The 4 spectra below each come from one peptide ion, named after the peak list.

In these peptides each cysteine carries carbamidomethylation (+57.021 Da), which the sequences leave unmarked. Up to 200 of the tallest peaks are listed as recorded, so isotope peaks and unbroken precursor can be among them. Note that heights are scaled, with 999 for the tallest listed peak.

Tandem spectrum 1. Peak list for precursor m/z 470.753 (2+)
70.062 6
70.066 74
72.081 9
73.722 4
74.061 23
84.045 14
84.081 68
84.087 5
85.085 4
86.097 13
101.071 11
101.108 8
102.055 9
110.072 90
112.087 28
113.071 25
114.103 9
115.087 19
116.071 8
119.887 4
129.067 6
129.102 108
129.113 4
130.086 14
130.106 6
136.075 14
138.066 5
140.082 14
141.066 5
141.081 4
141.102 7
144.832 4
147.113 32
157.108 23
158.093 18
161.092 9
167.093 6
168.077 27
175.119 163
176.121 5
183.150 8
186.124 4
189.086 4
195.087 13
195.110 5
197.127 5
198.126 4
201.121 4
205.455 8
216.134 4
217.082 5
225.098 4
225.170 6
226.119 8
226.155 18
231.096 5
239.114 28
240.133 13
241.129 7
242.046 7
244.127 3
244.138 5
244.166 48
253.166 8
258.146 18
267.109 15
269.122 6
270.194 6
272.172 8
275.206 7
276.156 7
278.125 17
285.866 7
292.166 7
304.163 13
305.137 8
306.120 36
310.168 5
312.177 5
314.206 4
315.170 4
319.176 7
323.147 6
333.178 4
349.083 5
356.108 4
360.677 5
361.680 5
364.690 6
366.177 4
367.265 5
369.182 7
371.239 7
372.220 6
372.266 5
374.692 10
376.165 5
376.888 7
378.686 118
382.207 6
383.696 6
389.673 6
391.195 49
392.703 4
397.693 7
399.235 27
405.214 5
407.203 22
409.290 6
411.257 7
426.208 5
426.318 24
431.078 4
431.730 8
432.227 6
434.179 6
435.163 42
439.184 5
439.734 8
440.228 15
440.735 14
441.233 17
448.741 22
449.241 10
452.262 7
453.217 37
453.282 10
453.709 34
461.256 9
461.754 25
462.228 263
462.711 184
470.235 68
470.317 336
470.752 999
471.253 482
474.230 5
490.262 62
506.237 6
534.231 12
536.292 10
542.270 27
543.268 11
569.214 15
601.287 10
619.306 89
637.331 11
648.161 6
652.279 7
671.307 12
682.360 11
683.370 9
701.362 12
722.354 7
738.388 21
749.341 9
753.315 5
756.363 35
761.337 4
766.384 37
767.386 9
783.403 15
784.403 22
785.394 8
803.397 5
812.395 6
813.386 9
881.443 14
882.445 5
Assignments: 175.119 y1+ | 304.163 y2+ | 405.214 y3+ | 542.270 y4+ | 671.307 y5+ | 784.403 y6+ | 392.703 y6++ | 270.194 b2+ | 399.235 b3+ | 536.292 b4+ | 637.331 b5+ | 319.176 b5++ | 766.384 b6+ | 383.696 b6++ | 157.108 y1-H2O+ | 158.093 y1-NH3+ | 253.166 b2-NH3+ | 382.207 b3-NH3+ | 310.168 b5-H2O++ | 374.692 b6-H2O++ | 129.113 a1+ | 371.239 a3+ | 738.388 a6+ | 461.754 p-H2O++ | 470.752 p++ | 74.061 T immonium | 84.045 E-H2O immonium | 86.097 L/I immonium | 102.055 E immonium | 110.072 H immonium | 112.087 R-NH3 immonium | 176.121 y1+ 13C | 471.253 p++ 13C | 543.268 y4+ 13C | 767.386 b6+ 13C
Likeliest peptide: RLEHTER
Assignment confidence: almost certain

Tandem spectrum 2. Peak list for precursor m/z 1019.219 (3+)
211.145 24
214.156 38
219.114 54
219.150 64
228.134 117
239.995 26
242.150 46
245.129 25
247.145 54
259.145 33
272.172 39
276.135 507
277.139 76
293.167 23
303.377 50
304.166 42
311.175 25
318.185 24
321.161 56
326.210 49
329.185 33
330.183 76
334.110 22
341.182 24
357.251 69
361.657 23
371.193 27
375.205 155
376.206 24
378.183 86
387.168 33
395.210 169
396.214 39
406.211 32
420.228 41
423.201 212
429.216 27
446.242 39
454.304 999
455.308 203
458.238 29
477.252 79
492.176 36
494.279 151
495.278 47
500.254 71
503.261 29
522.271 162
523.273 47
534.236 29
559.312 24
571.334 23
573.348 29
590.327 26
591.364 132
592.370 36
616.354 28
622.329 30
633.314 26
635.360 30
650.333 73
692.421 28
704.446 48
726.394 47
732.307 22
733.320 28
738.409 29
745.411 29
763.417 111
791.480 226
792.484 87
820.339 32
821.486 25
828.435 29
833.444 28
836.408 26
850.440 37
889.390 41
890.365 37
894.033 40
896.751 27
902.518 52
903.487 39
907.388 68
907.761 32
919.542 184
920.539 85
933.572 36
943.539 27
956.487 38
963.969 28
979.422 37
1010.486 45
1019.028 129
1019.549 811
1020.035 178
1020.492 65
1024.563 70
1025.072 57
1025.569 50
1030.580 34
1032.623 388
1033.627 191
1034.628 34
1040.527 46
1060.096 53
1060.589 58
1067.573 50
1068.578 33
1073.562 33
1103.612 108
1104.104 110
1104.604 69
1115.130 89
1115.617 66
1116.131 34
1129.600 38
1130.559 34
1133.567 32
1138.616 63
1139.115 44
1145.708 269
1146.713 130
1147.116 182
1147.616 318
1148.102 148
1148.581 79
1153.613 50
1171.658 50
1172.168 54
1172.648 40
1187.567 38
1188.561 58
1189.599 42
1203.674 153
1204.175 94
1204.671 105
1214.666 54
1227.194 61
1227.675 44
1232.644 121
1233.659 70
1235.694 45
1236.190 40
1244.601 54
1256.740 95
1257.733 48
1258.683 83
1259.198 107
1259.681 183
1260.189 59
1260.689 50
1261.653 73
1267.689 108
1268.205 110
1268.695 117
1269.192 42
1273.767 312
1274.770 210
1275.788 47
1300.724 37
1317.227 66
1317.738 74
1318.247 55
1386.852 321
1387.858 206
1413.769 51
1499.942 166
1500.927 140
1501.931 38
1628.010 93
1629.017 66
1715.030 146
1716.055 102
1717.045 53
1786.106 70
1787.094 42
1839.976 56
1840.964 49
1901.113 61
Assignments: 357.251 y3+ | 454.304 y4+ | 591.364 y5+ | 704.446 y6+ | 791.480 y7+ | 919.542 y8+ | 1032.623 y9+ | 1145.708 y10+ | 1273.767 y11+ | 1386.852 y12+ | 1499.942 y13+ | 1628.010 y14+ | 1715.030 y15+ | 1024.563 y18++ | 1060.096 y19++ | 1103.612 y20++ | 1147.116 y21++ | 1267.689 y23++ | 1317.227 y24++ | 276.135 b3+ | 423.201 b4+ | 522.271 b5+ | 650.333 b6+ | 763.417 b7+ | 850.440 b8+ | 902.518 y8-NH3+ | 1256.740 y11-NH3+ | 1138.616 y21-NH3++ | 1235.694 y23-CH4SO++ | 1258.683 y23-H2O++ | 745.411 b7-H2O+ | 395.210 a4+ | 494.279 a5+ | 211.145 internal PL | 214.156 internal QL-CO | 219.114 internal FA | 219.150 internal FV-CO | 228.134 internal VQ | 242.150 internal QL | 247.145 internal FV | 311.175 internal QLS-H2O | 318.185 internal AFV | 329.185 internal QLS | 334.110 internal AM[+15.9949]D | 375.205 internal FVQ | 446.242 internal AFVQ | 277.139 b3+ 13C | 376.206 internal FVQ 13C | 396.214 a4+ 13C | 455.308 y4+ 13C | 495.278 a5+ 13C | 523.273 b5+ 13C | 592.370 y5+ 13C | 792.484 y7+ 13C | 920.539 y8+ 13C | 1025.072 y18++ 13C | 1025.569 y18++ 13C2 | 1033.627 y9+ 13C | 1034.628 y9+ 13C2 | 1060.589 y19++ 13C | 1139.115 y21-NH3++ 13C | 1146.713 y10+ 13C | 1147.616 y21++ 13C | 1236.190 y23-CH4SO++ 13C | 1257.733 y11-NH3+ 13C | 1274.770 y11+ 13C | 1317.738 y24++ 13C | 1318.247 y24++ 13C2 | 1387.858 y12+ 13C | 1629.017 y14+ 13C
Likeliest peptide: GFAFVQLSSAM[+15.9949]DASQLLQILQSLHPPLK
Assignment confidence: almost certain

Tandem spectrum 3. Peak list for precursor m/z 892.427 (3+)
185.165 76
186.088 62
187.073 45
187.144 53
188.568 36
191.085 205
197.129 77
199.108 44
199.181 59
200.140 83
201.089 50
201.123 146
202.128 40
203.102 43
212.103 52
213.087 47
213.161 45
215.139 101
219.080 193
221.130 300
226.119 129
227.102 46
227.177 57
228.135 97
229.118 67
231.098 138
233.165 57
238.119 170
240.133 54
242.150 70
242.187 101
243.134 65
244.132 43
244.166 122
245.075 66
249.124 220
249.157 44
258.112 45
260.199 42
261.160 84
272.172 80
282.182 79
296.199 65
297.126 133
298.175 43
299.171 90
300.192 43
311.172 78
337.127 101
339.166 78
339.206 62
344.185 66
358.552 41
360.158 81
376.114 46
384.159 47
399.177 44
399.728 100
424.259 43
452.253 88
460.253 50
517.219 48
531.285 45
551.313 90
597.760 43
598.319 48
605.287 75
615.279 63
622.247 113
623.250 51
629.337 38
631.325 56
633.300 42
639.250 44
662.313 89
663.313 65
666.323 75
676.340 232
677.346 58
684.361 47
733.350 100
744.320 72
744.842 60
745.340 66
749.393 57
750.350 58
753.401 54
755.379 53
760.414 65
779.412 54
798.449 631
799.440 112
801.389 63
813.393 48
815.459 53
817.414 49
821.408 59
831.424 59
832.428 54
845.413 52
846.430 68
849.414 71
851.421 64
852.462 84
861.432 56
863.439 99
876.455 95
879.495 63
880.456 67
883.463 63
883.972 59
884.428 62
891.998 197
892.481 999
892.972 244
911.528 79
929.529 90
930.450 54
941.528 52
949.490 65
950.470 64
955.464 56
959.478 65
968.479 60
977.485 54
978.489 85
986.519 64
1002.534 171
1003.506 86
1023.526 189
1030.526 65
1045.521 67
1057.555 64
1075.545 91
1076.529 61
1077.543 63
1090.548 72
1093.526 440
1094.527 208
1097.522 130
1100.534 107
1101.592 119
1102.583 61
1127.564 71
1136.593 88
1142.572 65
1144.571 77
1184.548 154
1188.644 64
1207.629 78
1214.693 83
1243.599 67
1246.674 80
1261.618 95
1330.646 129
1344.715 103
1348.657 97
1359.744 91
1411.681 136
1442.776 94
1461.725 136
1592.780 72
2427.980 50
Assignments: 297.126 y2+ | 384.159 y3+ | 968.479 y9+ | 231.098 b2+ | 344.185 b3+ | 684.361 b6+ | 831.424 b7+ | 978.489 b8+ | 1093.526 b9+ | 1261.618 b11+ | 1348.657 b12+ | 1461.725 b13+ | 1592.780 b14+ | 950.470 y9-H2O+ | 213.087 b2-H2O+ | 551.313 b5-H2O+ | 1243.599 b11-H2O+ | 1330.646 b12-H2O+ | 666.323 b12-NH3++ | 845.413 b15-H2O++ | 203.102 a2+ | 832.428 b7+ 13C | 1094.527 b9+ 13C
Likeliest peptide: TELKPDFFDPASIMDESVLGVSMF
Assignment confidence: highly likely

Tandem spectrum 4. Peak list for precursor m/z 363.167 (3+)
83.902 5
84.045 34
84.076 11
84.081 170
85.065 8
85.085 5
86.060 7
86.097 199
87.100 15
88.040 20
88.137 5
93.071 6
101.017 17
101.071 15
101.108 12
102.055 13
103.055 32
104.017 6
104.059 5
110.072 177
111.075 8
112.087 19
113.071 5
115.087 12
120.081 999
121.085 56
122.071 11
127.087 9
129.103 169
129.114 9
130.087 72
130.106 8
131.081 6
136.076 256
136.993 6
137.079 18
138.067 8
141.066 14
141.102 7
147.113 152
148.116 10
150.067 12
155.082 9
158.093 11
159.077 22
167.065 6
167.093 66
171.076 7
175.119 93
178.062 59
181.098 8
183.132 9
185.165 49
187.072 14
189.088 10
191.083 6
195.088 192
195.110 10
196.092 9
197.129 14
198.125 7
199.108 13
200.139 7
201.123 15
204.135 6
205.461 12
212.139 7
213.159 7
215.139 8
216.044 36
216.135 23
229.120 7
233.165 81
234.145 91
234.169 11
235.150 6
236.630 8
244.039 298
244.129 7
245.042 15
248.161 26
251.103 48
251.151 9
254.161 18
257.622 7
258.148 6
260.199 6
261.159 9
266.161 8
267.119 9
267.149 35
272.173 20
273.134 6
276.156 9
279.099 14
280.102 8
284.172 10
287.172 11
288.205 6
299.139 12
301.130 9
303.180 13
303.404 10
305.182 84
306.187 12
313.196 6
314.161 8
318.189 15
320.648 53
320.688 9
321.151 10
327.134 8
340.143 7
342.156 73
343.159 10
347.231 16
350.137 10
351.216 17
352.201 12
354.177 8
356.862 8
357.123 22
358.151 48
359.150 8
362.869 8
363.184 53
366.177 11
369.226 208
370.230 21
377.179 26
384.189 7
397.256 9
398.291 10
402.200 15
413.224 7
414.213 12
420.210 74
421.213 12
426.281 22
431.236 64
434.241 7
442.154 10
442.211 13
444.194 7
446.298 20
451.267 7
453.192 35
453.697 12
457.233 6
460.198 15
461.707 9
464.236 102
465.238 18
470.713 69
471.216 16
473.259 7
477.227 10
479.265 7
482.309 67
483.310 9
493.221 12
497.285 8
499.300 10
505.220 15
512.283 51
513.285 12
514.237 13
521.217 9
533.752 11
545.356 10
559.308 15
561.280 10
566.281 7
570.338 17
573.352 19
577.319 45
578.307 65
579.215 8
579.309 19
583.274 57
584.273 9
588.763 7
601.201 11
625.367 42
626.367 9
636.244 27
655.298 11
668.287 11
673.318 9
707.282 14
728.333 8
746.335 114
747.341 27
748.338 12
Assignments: 147.113 y1+ | 234.145 y2+ | 305.182 y3+ | 420.210 y4+ | 583.274 y5+ | 746.335 y6+ | 470.713 y8++ | 342.156 b3+ | 505.220 b4+ | 668.287 b5+ | 129.103 y1-H2O+ | 130.087 y1-NH3+ | 216.135 y2-H2O+ | 287.172 y3-H2O+ | 402.200 y4-H2O+ | 728.333 y6-H2O+ | 461.707 y8-H2O++ | 314.161 a3+ | 477.227 a4+ | 131.081 internal AS-CO | 141.066 internal AS-H2O | 159.077 internal AS | 167.093 internal GH-CO | 187.072 internal DA | 195.088 internal GH | 251.103 internal YD-CO | 273.134 internal HY-CO | 279.099 internal YD | 299.139 internal YY-CO | 301.130 internal HY | 327.134 internal YY | 350.137 internal YDA | 358.151 internal GHY | 521.217 internal GHYY | 84.081 K-NH3 immonium | 88.040 D immonium | 101.108 K immonium | 110.072 H immonium | 120.081 F immonium | 136.076 Y immonium | 85.085 K-NH3 immonium 13C | 111.075 H immonium 13C | 121.085 F immonium 13C | 130.106 y1-H2O+ 13C | 137.079 Y immonium 13C | 148.116 y1+ 13C | 196.092 internal GH 13C | 235.150 y2+ 13C | 306.187 y3+ 13C | 343.159 b3+ 13C | 421.213 y4+ 13C | 471.216 y8++ 13C | 584.273 y5+ 13C | 747.341 y6+ 13C | 748.338 y6+ 13C2
Likeliest peptide: FGHYYDASK
Assignment confidence: almost certain

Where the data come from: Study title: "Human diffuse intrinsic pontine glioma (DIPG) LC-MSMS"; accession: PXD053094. The sample analysed here came from Homo sapiens. Sample details: material: anti-Flag immunoprecipitate from whole-cell lysate; extract: Flag affinity pull-down, SDS-PAGE gel bands. The enzyme used for digestion was trypsin. Instrument used: Q Exactive HF. Fragmentation used: HCD.